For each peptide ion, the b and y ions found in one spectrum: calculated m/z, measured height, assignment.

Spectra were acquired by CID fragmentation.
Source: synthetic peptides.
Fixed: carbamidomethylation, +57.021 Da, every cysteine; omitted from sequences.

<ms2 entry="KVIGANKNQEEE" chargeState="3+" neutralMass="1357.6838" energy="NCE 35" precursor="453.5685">
<mz>148.060 228.171 277.103 292.182 341.255 356.229 388.675 398.276 406.146 413.251 445.696 469.313 477.280 509.725 534.204 541.801 566.267 583.356 606.323 615.802 648.247 776.342</mz>
<intensity>117 11 64 11 53 128 32 53 43 32 21 96 181 43 96 351 43 43 1000 160 74 11</intensity>
<ion>"y(1)" "b(2)" "y(2)" "b(6)^2+" "b(3)" "b(7)^2+" "y(6)^2+" "b(4)" "y(3)" "b(8)^2+" "y(7)^2+" "b(5)" "b(9)^2+" "y(9)^2+" "y(4)" "b(10)^2+" "y(10)^2+" "b(6)" "b(11)^2+" "y(11)^2+" "y(5)" "y(6)"</ion>
</ms2>

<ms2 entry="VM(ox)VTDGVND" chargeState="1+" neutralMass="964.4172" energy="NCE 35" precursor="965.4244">
<mz>346.180 447.227 519.205 562.254 619.276 620.252 718.344 719.321 832.387 866.356</mz>
<intensity>30 70 60 220 170 170 1000 280 390 40</intensity>
<ion>"b(3)" "b(4)" "y(5)" "b(5)" "b(6)" "y(6)" "b(7)" "y(7)" "b(8)" "y(8)"</ion>
</ms2>

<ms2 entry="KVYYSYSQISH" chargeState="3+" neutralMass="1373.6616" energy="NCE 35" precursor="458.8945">
<mz>156.077 228.171 242.629 243.109 277.652 286.145 321.168 356.193 367.677 391.234 402.700 411.193 446.216 484.251 492.725 510.245 554.297 566.787 571.283 574.256 610.303 623.791 641.329 734.347 804.393 891.425</mz>
<intensity>231 26 51 231 103 615 103 539 231 128 154 103 487 487 103 359 282 385 1000 77 128 385 436 103 436 51</intensity>
<ion>"y(1)" "b(2)" "y(4)^2+" "y(2)" "b(4)^2+" "y(5)^2+" "b(5)^2+" "y(3)" "y(6)^2+" "b(3)" "b(6)^2+" "y(7)^2+" "b(7)^2+" "y(4)" "y(8)^2+" "b(8)^2+" "b(4)" "b(9)^2+" "y(5)" "y(9)^2+" "b(10)^2+" "y(10)^2+" "b(5)" "y(6)" "b(6)" "b(7)"</ion>
</ms2>

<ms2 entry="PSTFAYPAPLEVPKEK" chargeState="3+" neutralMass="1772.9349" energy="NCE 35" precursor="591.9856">
<mz>185.092 286.140 300.689 404.250 433.208 470.279 501.303 504.245 505.798 554.324 600.372 635.856 667.309 671.374 729.414 744.909 795.432 814.422 835.398 838.948 842.498 939.551 1010.588 1107.641 1174.578</mz>
<intensity>22 11 11 11 22 1000 133 78 22 422 56 456 333 411 144 411 656 33 311 311 44 300 33 56 22</intensity>
<ion>"b(2)" "b(3)" "y(5)^2+" "y(3)" "b(4)" "y(8)^2+" "y(4)" "b(5)" "y(9)^2+" "y(10)^2+" "y(5)" "y(11)^2+" "b(6)" "y(12)^2+" "y(6)" "y(13)^2+" "y(14)^2+" "b(15)^2+" "b(8)" "y(15)^2+" "y(7)" "y(8)" "y(9)" "y(10)" "b(11)"</ion>
</ms2>

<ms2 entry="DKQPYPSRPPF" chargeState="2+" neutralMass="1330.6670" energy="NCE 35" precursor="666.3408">
<mz>244.129 263.139 350.692 360.192 372.188 432.224 469.241 480.751 516.293 535.275 544.780 583.801 603.325 608.827 632.304 700.378 863.441 960.494 972.490 1069.542 1088.552</mz>
<intensity>100 50 40 70 260 30 20 20 40 20 80 160 40 350 120 230 50 1000 60 10 60</intensity>
<ion>"b(2)" "y(2)" "y(6)^2+" "y(3)" "b(3)" "y(7)^2+" "b(4)" "y(8)^2+" "y(4)" "b(9)^2+" "y(9)^2+" "b(10)^2+" "y(5)" "y(10)^2+" "b(5)" "y(6)" "y(7)" "y(8)" "b(8)" "b(9)" "y(9)"</ion>
</ms2>

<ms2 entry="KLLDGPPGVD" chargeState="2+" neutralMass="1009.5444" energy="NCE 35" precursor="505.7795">
<mz>233.113 242.186 355.270 361.216 387.187 389.727 439.261 470.297 484.240 527.319 541.262 624.372 656.289 721.424 769.373 778.446 877.514 882.457</mz>
<intensity>40 40 160 20 70 30 1000 240 140 60 200 70 150 20 70 180 260 20</intensity>
<ion>"y(2)" "b(2)" "b(3)" "b(7)^2+" "y(4)" "b(8)^2+" "b(9)^2+" "b(4)" "y(5)" "b(5)" "y(6)" "b(6)" "y(7)" "b(7)" "y(8)" "b(8)" "b(9)" "y(9)"</ion>
</ms2>

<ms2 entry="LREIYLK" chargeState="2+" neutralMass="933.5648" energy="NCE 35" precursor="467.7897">
<mz>147.113 260.197 270.192 338.195 399.235 411.248 423.260 512.319 536.344 665.387 675.382 788.466</mz>
<intensity>140 110 30 20 70 20 70 140 60 60 600 1000</intensity>
<ion>"y(1)" "y(2)" "b(2)" "b(5)^2+" "b(3)" "y(6)^2+" "y(3)" "b(4)" "y(4)" "y(5)" "b(5)" "b(6)"</ion>
</ms2>

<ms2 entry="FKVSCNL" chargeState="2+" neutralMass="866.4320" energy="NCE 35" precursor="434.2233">
<mz>132.102 231.639 246.145 276.171 311.655 360.689 368.676 375.239 406.175 462.271 493.208 592.276 622.302 720.371 736.345</mz>
<intensity>100 20 160 810 20 180 500 230 550 210 210 1000 270 100 390</intensity>
<ion>"y(1)" "b(4)^2+" "y(2)" "b(2)" "b(5)^2+" "y(6)^2+" "b(6)^2+" "b(3)" "y(3)" "b(4)" "y(4)" "y(5)" "b(5)" "y(6)" "b(6)"</ion>
</ms2>

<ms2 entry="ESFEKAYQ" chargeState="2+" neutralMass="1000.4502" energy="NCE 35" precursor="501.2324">
<mz>147.076 217.082 310.140 311.148 364.150 381.177 393.195 428.198 493.193 509.272 621.288 638.314 692.325 785.383 855.388</mz>
<intensity>375 50 650 75 25 225 325 50 1000 800 25 275 25 200 150</intensity>
<ion>"y(1)" "b(2)" "y(2)" "b(5)^2+" "b(3)" "y(3)" "y(6)^2+" "b(7)^2+" "b(4)" "y(4)" "b(5)" "y(5)" "b(6)" "y(6)" "b(7)"</ion>
</ms2>